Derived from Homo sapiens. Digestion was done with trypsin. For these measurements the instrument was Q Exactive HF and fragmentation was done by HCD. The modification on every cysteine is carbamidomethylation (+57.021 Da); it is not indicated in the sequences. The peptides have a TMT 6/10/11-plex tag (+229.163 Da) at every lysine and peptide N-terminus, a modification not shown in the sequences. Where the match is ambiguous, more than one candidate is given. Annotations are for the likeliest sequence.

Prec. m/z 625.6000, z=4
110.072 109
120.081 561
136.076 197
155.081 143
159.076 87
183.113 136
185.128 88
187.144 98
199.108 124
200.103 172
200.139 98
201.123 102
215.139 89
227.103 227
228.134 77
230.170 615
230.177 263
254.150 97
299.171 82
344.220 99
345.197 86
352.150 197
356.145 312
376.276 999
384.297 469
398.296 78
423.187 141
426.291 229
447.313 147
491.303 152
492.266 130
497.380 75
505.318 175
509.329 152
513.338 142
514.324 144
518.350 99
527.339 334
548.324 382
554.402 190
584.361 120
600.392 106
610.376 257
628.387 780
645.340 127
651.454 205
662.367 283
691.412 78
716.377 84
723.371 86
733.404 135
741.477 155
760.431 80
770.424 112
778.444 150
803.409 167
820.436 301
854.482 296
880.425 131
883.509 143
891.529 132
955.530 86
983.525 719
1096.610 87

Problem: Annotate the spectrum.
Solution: 376.276 y1, 628.387 b4, 983.525 b7, 230.170 whole tag, 548.324 y3, 527.339 b3, 356.145 int PEE, 820.436 y6, 854.482 b6, 662.367 y4, 610.376 b4-H2O, 426.291 b2, 227.103 int PE, 200.103 int AQ, 803.409 y6-NH3, 509.329 b3-H2O, 491.303 y2, 183.113 int VT-H2O, 733.404 y5, 645.340 y4-NH3, 199.108 int TP, 600.392 a4, 201.123 int VT, 200.139 int QV-CO, 187.144 int TI-CO, 215.139 int TI, 185.128 int IA, 1096.610 b8, 159.076 int SA, 955.530 a7, 716.377 y5-NH3, 299.171 int AQV, 398.296 a2, 228.134 int QV

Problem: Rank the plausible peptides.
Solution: {"PVTTPEEIAQVATISANGDK": "very strong, 99%"}

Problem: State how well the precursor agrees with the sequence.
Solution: The expected m/z is 625.5981, making the error +3.0 ppm.

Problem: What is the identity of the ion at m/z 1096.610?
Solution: That peak, m/z 1096.610, is b8: the first 8 residues (PVTTPEEI), charge 1+.

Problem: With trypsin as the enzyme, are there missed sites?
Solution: Zero.